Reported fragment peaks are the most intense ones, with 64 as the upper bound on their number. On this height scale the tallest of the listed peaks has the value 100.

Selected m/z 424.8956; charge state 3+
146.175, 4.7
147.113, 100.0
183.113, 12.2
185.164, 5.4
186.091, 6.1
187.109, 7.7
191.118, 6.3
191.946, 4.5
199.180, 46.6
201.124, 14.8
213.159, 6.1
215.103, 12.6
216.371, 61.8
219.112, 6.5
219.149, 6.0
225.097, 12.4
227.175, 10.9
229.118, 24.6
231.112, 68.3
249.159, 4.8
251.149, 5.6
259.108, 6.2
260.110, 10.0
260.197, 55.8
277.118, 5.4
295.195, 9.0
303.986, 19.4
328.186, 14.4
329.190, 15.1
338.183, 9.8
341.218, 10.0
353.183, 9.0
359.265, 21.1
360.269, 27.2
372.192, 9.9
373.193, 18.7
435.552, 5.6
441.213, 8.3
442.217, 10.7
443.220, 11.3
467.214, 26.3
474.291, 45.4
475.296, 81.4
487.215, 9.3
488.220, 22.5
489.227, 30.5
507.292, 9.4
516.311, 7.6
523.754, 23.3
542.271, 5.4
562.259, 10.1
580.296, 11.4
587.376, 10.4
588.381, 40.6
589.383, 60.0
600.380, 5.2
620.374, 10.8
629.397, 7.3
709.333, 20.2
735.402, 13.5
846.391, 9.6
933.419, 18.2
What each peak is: y1 (147.113), y4 (562.259), y5 (709.333), y6 (846.391), y7 (933.419), y7++ (467.214), y8++ (523.754), y9++ (580.296), b2 (227.175), a2 (199.180), internal LSH (338.183)
Putative IDs: {"ILLSHFNWDK": "almost certain"}
Formula: C61H89N15O15 | Calculated monoisotopic mass: 1271.6663 Da | Explained intensity: 24% | Bond coverage: 7 of 9 | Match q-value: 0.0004 | Source protein: E3 ubiquitin-protein ligase ARIH1 (ARIH1, A2VEA3) | Observed mass: 1271.665 Da | Order not shown by the fragments: N7-D9

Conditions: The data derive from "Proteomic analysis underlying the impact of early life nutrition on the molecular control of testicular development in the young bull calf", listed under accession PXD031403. The sample is from Bos taurus. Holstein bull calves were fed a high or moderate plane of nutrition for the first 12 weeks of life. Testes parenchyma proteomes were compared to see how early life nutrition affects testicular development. The sample: material: testes parenchyma. The peptides result from digestion with trypsin. Fragmentation: HCD; instrument: Q Exactive.